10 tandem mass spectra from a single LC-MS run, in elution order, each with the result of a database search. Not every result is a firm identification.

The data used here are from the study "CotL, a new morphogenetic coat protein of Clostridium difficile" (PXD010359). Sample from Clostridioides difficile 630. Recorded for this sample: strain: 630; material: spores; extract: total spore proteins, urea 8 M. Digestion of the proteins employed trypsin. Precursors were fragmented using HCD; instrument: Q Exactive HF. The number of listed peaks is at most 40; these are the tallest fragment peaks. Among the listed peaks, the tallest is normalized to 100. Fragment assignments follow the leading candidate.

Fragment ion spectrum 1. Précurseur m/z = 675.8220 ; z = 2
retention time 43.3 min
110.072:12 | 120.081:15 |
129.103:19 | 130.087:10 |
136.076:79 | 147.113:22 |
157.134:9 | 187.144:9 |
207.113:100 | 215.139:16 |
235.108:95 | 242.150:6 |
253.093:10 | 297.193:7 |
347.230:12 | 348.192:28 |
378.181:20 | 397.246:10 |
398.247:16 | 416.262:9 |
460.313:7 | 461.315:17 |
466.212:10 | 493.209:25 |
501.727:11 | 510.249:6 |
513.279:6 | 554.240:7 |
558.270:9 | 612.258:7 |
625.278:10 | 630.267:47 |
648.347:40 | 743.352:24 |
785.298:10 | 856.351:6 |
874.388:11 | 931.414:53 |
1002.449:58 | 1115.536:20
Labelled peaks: 147.113 [y1 +K], 378.181 [y3 +C[+57.0215]A], 493.209 [y4 +D], 630.267 [y5 +H], 743.352 [y6 +I], 874.388 [y7 +M], 931.414 [y8 +G], 466.212 [y8++], 1002.449 [y9 +A], 501.727 [y9++], 1115.536 [y10 +L], 558.270 [y10++], 235.108 [b2 +AY], 348.192 [b3 +L], 129.103 [y1-H2O], 130.087 [y1-NH3], 612.258 [y5-H2O], 207.113 [a2], 242.150 [int. LAG], 253.093 [int. HD], 110.072 [immonium H], 136.076 [immonium Y]
Peptide call: AYLAGMIHDC[+57.0215]AK isolated at M+1 [confident]
Intensity explained: 76%
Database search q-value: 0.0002

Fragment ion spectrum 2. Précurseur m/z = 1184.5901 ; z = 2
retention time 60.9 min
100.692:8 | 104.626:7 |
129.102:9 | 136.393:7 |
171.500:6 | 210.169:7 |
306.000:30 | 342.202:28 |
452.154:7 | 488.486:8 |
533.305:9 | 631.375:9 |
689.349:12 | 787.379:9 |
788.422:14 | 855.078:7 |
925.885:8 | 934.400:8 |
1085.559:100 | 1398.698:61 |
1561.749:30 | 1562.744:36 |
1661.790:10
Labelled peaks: 631.375 [y6], 1085.559 [y10], 1398.698 [y13 +PTD], 1561.749 [y14 +Y], 342.202 [b3 +LLD], 129.102 [y1-H2O], 689.349 [b6-H2O], 788.422 [b7-H2O], 1562.744 [y14 isotope]
Peptide call: LLDYTTVYPTDPQNDVEGAKK isolated at M+1 [probable]
Intensity explained: 69%
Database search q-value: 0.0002

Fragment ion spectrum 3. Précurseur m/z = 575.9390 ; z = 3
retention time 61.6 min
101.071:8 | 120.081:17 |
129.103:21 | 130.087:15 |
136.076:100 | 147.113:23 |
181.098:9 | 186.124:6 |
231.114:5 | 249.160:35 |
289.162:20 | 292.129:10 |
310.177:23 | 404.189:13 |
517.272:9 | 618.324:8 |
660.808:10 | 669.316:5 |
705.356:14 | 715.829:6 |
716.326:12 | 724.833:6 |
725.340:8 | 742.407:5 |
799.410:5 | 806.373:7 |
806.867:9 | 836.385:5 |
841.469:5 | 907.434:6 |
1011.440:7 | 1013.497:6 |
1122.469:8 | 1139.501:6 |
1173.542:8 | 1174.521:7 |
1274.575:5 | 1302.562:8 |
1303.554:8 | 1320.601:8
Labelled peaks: 147.113 [y1 +K], 310.177 [y2 +Y], 841.469 [y6], 1013.497 [y8 +GD], 1173.542 [y9 +C[+57.0215]], 1320.601 [y10 +F], 660.808 [y10++], 724.833 [y11++ +Q], 806.373 [y12++ +Y], 1302.562 [b10], 129.103 [y1-H2O], 130.087 [y1-NH3], 1303.554 [y10-NH3], 715.829 [y11-H2O++], 716.326 [y11-NH3++], 249.160 [a2], 292.129 [int. YQ], 101.071 [immonium Q], 120.081 [immonium F], 136.076 [immonium Y], 725.340 [y11++ isotope]
Peptide call: IYQFC[+57.0215]GDRDFLYK isolated at M+1 [probable]
Intensity explained: 69%

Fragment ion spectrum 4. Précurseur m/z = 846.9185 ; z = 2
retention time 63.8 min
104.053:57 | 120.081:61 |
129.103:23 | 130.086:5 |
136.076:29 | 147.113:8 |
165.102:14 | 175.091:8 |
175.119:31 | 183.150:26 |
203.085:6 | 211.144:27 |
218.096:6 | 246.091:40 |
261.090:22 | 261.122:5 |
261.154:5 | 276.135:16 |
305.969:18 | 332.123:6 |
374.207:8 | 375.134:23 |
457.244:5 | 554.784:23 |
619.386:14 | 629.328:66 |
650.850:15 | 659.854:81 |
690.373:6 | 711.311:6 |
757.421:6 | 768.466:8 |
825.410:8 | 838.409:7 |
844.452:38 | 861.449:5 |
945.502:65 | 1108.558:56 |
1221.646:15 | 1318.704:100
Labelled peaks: 175.119 [y1 +R], 629.328 [y5], 757.421 [y6 +K], 844.452 [y7 +S], 945.502 [y8 +T], 1108.558 [y9 +Y], 554.784 [y9++], 1221.646 [y10 +L], 1318.704 [y11 +P], 659.854 [y11++], 246.091 [b2 +[+43.0058]-AM], 375.134 [b3 +E], 650.850 [y11-H2O++], 218.096 [a2], 838.409 [p-NH3++], 183.150 [int. PL-CO], 211.144 [int. PL], 261.090 [int. ME], 374.207 [int. PLY], 104.053 [immonium M], 136.076 [immonium Y]
Peptide call: [+43.0058]-AMEPLYTSKPELDR [likely]

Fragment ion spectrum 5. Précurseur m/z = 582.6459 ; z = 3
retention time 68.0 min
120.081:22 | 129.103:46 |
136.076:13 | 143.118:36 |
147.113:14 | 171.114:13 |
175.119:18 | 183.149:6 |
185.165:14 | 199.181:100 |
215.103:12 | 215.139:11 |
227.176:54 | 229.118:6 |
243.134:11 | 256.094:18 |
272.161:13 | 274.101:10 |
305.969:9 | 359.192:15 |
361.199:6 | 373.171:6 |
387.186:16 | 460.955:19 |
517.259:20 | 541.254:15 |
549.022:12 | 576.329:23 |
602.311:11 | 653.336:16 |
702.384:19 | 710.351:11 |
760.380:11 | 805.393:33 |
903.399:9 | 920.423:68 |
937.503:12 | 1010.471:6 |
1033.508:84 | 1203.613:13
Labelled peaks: 175.119 [y1 +R], 361.199 [y2 +W], 576.329 [y4 +SK], 805.393 [y6 +ND], 920.423 [y7 +D], 1033.508 [y8 +I], 517.259 [y8++], 1203.613 [y10 +GI], 602.311 [y10++], 710.351 [y12++ +DT], 227.176 [b2 +IL], 903.399 [y7-NH3], 199.181 [a2], 143.118 [int. GI-CO], 171.114 [int. GI], 215.103 [int. VD], 229.118 [int. ID], 256.094 [int. DTG-H2O], 272.161 [int. TGI], 274.101 [int. DTG], 373.171 [int. VDTG], 387.186 [int. DTGI]
Peptide call: ILVDTGIIDNDSKWR isolated at M+1 [confident]
Intensity explained: 68%
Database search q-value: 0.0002

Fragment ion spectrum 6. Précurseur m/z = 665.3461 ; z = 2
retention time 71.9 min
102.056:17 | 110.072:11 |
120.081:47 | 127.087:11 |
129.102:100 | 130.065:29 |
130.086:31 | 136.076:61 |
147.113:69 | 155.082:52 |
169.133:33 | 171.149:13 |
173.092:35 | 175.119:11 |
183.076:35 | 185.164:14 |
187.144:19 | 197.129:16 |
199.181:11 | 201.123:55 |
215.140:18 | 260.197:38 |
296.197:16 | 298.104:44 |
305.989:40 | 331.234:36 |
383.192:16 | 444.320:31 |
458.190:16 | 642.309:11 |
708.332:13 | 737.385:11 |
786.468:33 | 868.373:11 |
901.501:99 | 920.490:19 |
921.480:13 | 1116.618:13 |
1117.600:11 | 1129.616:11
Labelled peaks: 147.113 [y1 +K], 260.197 [y2 +L], 331.234 [y3 +A], 444.320 [y4 +L], 786.468 [y7 +N[+0.9840]NI], 901.501 [y8 +D], 1129.616 [y10 +DI], 129.102 [y1-H2O], 130.086 [y1-NH3], 183.076 [b2-H2O], 298.104 [b3-H2O], 868.373 [b8-H2O], 102.056 [a1], 173.092 [a2], 458.190 [int. IDN[+0.9840]N]
Peptide call: EADIDN[+0.9840]NILALK [possible]; else EADIDNN[+0.9840]ILALK [possible]
Positional isomers that this scan does not fully resolve.

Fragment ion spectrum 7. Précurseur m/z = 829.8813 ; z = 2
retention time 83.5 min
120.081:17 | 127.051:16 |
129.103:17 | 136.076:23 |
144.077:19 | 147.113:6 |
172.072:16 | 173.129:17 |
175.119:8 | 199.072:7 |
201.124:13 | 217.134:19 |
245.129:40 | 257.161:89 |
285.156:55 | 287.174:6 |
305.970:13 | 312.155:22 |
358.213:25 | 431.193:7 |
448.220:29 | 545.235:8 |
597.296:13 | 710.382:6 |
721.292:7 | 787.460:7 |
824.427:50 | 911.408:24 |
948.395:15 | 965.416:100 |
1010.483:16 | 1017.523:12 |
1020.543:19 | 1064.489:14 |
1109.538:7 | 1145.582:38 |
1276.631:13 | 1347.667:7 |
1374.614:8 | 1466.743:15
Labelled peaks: 147.113 [y1 +K], 721.292 [y6], 965.416 [y8 +PF], 1064.489 [y9 +V], 1374.614 [y11 +YF], 172.072 [b1 +[+57.0215]-N], 285.156 [b2 +I], 448.220 [b3 +Y], 129.103 [y1-H2O], 948.395 [y8-NH3], 431.193 [b3-NH3], 144.077 [a1], 257.161 [a2], 217.134 [int. PF-CO], 245.129 [int. PF], 545.235 [int. PFGQD], 120.081 [immonium F], 136.076 [immonium Y]
Peptide call: [+57.0215]-NIYFVPFGQDNC[+57.0215]K [probable]
Precursor mass error: -4.7 ppm
Intensity explained: 58%
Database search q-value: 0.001

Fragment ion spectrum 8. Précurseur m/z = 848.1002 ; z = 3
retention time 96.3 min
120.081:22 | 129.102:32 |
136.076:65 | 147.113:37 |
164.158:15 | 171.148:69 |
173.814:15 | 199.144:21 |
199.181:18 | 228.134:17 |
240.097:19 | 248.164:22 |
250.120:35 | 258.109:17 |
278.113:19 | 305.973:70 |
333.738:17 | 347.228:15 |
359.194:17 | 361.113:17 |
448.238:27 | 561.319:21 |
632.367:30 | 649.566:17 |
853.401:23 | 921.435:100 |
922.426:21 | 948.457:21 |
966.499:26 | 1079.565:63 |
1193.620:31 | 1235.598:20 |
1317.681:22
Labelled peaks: 147.113 [y1 +K], 248.164 [y2 +T], 448.238 [y4 +AE], 561.319 [y5 +L], 632.367 [y6 +A], 921.435 [y8 +C[+57.0215]E], 1235.598 [y12], 199.144 [b2 +VV], 853.401 [b8], 966.499 [b9 +I], 1079.565 [b10 +I], 1193.620 [b12 +GG], 129.102 [y1-H2O], 359.194 [y3-H2O], 171.148 [a2], 228.134 [int. IGG]
Peptide call: VVTAEEHSIIGGLGSAVC[+57.0215]EALAETK isolated at M+1 [confident]
Intensity explained: 57%
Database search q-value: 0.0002

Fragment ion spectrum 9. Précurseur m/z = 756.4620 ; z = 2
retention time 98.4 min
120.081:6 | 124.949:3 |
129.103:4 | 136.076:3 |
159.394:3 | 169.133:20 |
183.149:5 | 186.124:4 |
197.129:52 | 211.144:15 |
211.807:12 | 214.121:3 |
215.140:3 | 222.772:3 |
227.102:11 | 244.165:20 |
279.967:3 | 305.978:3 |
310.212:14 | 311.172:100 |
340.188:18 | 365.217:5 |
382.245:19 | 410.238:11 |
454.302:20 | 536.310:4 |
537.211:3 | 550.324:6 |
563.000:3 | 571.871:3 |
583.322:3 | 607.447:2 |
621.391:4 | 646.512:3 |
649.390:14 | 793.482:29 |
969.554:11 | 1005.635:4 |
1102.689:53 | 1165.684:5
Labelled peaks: 244.165 [y2 +PK], 454.302 [y4 +PI], 793.482 [y7 +PEI], 1005.635 [y9 +LV], 1102.689 [y10 +P], 197.129 [b2 +[+26.0157]-VA], 311.172 [b3 +N], 410.238 [b4 +V], 129.103 [y1-H2O], 169.133 [a2], 382.245 [a4], 183.149 [int. PL-CO], 186.124 [int. NV-CO], 211.144 [int. PL], 214.121 [int. NV], 227.102 [int. PE], 310.212 [int. VPL], 340.188 [int. PEI], 536.310 [int. PLVPE], 550.324 [int. PEIPI], 649.390 [int. PLVPEI]
Peptide call: [+26.0157]-VANVPLVPEIPIPK [probable]
Precursor mass error: -1.9 ppm
Intensity explained: 84%
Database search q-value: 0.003

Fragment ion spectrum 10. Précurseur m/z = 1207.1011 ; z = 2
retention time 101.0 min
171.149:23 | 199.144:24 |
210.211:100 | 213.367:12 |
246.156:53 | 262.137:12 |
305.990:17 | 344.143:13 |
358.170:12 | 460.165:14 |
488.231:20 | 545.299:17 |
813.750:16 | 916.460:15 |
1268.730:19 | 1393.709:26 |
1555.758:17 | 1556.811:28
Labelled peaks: 246.156 [y2 +AR], 545.299 [y5 +LAD], 916.460 [y8 +EIE], 1555.758 [y13], 199.144 [b2 +VV], 171.149 [a2], 344.143 [int. VDE]
Peptide call: VVVDESDLYDTFLEIELADAR isolated at M+1 [probable]
Intensity explained: 37%
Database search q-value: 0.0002